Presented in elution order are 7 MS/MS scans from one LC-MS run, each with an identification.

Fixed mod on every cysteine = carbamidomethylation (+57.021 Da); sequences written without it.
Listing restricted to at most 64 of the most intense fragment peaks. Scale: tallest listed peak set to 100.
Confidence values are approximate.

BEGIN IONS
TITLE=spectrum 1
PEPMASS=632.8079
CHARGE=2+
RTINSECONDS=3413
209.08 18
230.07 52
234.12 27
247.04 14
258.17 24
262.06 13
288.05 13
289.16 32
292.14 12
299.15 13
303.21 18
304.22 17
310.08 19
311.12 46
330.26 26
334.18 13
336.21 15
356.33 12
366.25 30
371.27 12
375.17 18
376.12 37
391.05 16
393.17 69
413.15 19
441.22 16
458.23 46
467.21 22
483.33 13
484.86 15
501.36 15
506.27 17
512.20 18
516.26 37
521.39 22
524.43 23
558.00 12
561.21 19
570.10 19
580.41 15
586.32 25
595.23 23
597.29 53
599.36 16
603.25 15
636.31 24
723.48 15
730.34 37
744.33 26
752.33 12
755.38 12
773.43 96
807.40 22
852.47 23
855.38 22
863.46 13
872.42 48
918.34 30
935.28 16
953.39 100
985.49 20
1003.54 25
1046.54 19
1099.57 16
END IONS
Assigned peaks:
234.12 y2 or a2
262.06 b2
375.17 b3-H2O
376.12 b3-NH3
393.17 b3
516.26 b9^2+
521.39 y5
636.31 y6
744.33 b6
755.38 y7-H2O
773.43 y7
872.42 y8
985.49 y9-H2O
1003.54 y9
Sequence: NFMVHDSVTSK
How sure: 99%

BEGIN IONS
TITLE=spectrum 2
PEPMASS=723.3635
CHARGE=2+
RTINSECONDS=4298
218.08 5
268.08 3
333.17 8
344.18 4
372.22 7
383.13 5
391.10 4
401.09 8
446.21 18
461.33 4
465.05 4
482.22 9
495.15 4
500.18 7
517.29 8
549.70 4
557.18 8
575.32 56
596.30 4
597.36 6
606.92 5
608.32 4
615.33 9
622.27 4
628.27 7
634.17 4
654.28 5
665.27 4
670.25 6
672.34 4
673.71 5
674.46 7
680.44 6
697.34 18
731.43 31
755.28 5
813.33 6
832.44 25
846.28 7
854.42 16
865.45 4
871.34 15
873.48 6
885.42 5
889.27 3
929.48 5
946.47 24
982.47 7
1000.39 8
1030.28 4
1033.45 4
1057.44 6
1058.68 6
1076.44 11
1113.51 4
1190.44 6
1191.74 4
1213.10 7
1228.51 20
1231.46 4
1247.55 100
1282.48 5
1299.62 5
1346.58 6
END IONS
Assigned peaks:
218.08 y2
333.17 y3
446.21 y4
482.22 b5-H2O
500.18 b5
557.18 y5-H2O
575.32 y5
596.30 b6-H2O
597.36 b6-NH3
615.33 y12-H2O^2+
674.46 y6
697.34 b7-H2O
731.43 y7
755.28 b8-NH3
832.44 y8
854.42 b9-NH3
871.34 b9
929.48 y9-NH3
946.47 y9
982.47 b10-H2O
1000.39 b10
1057.44 y10-H2O
1113.51 b11
1190.44 y11
1228.51 b12
1247.55 y12
1282.48 b13-NH3
1299.62 b13
1346.58 y13
Sequence: VVGDENTGVELDAK
How sure: 99%

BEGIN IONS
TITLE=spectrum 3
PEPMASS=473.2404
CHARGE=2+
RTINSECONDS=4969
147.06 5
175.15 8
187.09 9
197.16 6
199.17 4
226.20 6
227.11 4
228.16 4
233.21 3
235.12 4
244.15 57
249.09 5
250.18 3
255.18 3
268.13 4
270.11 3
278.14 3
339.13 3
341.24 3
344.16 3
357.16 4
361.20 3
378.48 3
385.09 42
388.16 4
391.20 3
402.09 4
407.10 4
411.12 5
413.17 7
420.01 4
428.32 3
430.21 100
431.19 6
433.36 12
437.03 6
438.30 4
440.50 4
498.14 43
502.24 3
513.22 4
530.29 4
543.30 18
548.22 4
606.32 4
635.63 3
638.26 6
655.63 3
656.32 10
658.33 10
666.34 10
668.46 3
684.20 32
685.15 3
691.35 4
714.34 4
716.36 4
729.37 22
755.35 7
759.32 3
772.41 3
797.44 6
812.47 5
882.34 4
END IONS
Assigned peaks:
147.06 y1
244.15 y2
270.11 b3-H2O
385.09 b4-H2O
413.17 y3-NH3
430.21 y3
431.19 y3 13C
498.14 b5-H2O
543.30 y4
658.33 y5
684.20 b6-H2O
685.15 b6-H2O 13C
729.37 y6
Sequence: ESADLWPK
How sure: 99%

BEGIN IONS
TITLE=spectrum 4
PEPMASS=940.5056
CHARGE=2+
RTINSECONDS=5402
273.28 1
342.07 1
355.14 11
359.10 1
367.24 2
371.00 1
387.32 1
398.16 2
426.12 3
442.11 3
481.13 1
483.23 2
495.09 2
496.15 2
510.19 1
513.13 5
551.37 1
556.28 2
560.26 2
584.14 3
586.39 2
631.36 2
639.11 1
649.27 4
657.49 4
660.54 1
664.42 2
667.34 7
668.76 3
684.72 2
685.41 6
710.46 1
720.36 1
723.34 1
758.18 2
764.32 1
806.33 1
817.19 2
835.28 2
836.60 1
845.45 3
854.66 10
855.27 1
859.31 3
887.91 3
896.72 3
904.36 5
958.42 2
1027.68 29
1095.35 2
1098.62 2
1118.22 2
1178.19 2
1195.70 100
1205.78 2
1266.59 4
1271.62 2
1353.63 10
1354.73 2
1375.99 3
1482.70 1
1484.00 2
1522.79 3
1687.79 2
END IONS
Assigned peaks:
667.34 b7-H2O
685.41 b7
835.28 b9-H2O
845.45 y18-H2O^2+
854.66 y18^2+
859.31 y9
1027.68 y11
1195.70 y13
1353.63 y15
1354.73 y15 13C
1687.79 b19-H2O
Sequence: TAPQESAPAPATTAGAVALR
How sure: 99%

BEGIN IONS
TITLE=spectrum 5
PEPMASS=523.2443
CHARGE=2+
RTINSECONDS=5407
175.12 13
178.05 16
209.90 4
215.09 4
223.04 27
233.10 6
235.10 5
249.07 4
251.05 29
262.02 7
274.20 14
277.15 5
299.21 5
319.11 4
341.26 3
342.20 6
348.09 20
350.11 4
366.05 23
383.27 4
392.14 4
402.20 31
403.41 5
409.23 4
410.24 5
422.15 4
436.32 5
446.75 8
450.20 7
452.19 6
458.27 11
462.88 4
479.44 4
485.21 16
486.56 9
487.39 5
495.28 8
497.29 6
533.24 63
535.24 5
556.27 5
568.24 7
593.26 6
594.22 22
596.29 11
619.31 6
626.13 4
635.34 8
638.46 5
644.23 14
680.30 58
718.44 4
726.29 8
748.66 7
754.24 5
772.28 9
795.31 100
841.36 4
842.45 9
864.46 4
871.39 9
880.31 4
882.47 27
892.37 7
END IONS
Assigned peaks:
175.12 y1
223.04 a2
233.10 b2-H2O
251.05 b2
274.20 y2
348.09 b3-H2O
366.05 b3
402.20 y3
485.21 a4
533.24 y4
626.13 b5-H2O
644.23 b5
680.30 y5
754.24 b6-H2O
772.28 b6
795.31 y6
864.46 y7-H2O
871.39 b7
882.47 y7
Sequence: YSDFMQVR
How sure: 99%

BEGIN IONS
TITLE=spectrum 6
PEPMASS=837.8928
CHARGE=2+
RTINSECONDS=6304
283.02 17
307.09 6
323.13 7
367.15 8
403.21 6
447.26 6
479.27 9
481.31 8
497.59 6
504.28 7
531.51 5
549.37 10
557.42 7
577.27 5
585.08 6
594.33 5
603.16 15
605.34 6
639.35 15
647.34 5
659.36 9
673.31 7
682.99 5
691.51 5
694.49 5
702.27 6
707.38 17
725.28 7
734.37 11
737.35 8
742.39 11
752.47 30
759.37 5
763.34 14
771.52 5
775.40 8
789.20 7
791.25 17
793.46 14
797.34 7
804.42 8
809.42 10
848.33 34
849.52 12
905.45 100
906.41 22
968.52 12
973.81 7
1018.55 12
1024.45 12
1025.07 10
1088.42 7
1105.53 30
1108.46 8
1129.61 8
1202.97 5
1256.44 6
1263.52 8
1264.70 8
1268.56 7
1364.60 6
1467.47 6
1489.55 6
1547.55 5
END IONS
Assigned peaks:
403.21 y4-NH3
549.37 y5
639.35 b6-H2O
647.34 y6-NH3
682.99 y14^2+
734.37 y7-NH3
742.39 a7
752.47 b7-H2O
809.42 b8-H2O
848.33 y8
849.52 y8 13C
905.45 y9
906.41 y9 13C
1018.55 y10
1105.53 y11
1108.46 b11-H2O
1263.52 y13
1264.70 y13 13C
1364.60 y14
Sequence: YFTGTSIGPSDEAMAK
How sure: 90%

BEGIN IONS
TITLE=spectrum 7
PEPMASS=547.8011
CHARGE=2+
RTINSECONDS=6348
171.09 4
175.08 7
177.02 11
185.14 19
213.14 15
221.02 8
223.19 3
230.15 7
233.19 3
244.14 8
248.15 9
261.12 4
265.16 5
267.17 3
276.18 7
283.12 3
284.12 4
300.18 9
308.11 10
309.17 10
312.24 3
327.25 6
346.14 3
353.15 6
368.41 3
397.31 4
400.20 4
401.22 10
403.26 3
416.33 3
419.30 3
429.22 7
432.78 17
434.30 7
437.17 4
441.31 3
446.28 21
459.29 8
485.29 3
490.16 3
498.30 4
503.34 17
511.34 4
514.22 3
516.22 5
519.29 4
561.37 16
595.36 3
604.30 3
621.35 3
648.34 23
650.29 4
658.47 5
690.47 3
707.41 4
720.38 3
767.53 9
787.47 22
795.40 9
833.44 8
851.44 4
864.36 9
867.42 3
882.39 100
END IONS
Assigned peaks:
185.14 a2
213.14 b2
244.14 y2
300.18 b3
419.30 a4
429.22 b4-H2O
432.78 y8-H2O^2+
516.22 b5-H2O
561.37 y5
648.34 y6
795.40 y7
833.44 b8-H2O
851.44 b8
864.36 y8-H2O
882.39 y8
Sequence: VLSFSGPYPK
How sure: 99%

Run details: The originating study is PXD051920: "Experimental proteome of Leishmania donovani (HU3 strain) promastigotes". The sample was prepared from Leishmania donovani. Sample conditions: strain: HU3; material: promastigote cells; time: mid-logarithmic growth phase; medium: RPMI with 10% fetal bovine serum and hemin. The proteins underwent trypsin digestion. MS/MS acquired on LTQ Orbitrap Velos. The fragment scans are low resolution (about ±0.5 m/z).